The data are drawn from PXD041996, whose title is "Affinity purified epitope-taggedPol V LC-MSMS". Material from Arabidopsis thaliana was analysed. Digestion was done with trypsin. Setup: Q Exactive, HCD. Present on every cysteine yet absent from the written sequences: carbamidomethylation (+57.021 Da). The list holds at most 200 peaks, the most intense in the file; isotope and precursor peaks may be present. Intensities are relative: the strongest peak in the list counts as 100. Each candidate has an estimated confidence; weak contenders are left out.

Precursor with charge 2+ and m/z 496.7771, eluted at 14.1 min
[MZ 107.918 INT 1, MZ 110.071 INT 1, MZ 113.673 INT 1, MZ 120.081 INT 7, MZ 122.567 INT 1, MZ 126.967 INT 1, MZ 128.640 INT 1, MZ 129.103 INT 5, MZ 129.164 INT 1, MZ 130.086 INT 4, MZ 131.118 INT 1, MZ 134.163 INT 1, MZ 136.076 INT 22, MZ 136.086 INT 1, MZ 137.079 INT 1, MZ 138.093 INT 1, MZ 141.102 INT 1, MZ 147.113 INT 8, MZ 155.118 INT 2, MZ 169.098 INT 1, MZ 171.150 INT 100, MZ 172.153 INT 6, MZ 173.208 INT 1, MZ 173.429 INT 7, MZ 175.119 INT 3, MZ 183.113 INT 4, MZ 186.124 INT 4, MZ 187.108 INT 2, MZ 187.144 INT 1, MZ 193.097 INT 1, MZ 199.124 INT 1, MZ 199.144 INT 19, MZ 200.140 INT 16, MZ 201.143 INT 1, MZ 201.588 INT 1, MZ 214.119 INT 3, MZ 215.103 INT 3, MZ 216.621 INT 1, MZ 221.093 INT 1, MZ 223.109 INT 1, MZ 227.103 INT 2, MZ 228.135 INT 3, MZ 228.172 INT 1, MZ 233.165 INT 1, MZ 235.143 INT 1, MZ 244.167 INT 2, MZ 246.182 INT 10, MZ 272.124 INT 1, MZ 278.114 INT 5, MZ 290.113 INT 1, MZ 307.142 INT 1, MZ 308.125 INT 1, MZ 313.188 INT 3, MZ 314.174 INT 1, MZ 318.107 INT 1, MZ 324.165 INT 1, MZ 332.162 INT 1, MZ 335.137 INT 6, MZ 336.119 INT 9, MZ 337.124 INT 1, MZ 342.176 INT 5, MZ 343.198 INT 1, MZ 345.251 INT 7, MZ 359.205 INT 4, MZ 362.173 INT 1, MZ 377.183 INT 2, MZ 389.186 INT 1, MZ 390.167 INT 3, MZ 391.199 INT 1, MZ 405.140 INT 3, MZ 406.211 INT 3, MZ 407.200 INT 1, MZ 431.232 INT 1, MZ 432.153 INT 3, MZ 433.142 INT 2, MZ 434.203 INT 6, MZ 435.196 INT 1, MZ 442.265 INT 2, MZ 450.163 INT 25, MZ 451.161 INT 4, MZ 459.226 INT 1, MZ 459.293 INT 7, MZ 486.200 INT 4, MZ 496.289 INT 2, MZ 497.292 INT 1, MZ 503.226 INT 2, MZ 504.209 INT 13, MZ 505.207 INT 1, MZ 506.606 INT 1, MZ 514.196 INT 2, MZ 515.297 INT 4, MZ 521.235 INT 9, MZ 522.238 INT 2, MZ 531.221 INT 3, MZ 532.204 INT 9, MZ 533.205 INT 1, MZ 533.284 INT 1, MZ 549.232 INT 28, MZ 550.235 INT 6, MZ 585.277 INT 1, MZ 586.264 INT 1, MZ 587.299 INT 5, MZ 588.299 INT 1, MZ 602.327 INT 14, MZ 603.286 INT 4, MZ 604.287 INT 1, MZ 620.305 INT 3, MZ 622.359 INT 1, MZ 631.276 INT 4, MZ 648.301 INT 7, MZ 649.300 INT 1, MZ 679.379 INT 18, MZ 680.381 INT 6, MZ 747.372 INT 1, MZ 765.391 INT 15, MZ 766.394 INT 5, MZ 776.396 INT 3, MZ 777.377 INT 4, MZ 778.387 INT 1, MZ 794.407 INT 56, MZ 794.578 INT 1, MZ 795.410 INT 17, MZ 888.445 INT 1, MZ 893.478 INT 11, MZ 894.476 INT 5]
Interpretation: VVDGYNVVK
Conf.: near certain
Mods: none
Formula: C45H73N11O14
Calculated mass: 991.5338 Da
Error: +5.8 ppm
Backbone bonds with an ion: 8 of 8
Protein match: Peptidyl-prolyl cis-trans isomerase CYP19-3 (CYP19-3, Q38867)
Species: Arabidopsis thaliana
Measured neutral mass: 991.540 Da
Order not fixed by the main ion series: none
Peak assignments: y(1)-H2O 129.103, y(1)-NH3 130.086, Imm-Y 136.076, Imm-Y M+1 137.079, y(1) 147.113, a(2) 171.150, a(2) M+1 172.153, internal NV-CO 186.124, internal VD-CO 187.108, internal GY-CO 193.097, b(2) 199.144, internal NV 214.119, internal VD 215.103, internal GY 221.093, y(2)-H2O 228.172, y(2) 246.182, internal VDG 272.124, internal YN 278.114, internal NVV 313.188, b(3) 314.174, internal GYN 335.137, internal DGY 336.119, internal DGY M+1 337.124, y(3) 345.251, internal YNV 377.183, internal GYNV 434.203, y(4)-NH3 442.265, internal DGYN 450.163, internal DGYN M+1 451.161, y(4) 459.293, a(6) 620.305, y(5) 622.359, b(6)-NH3 631.276, b(6) 648.301, b(6) M+1 649.300, y(6) 679.379, y(6) M+1 680.381, b(7) 747.372, y(7)-H2O 776.396, y(7)-NH3 777.377, y(7)-NH3 M+1 778.387, y(7) 794.407, y(7) M+1 795.410, y(8) 893.478, y(8) M+1 894.476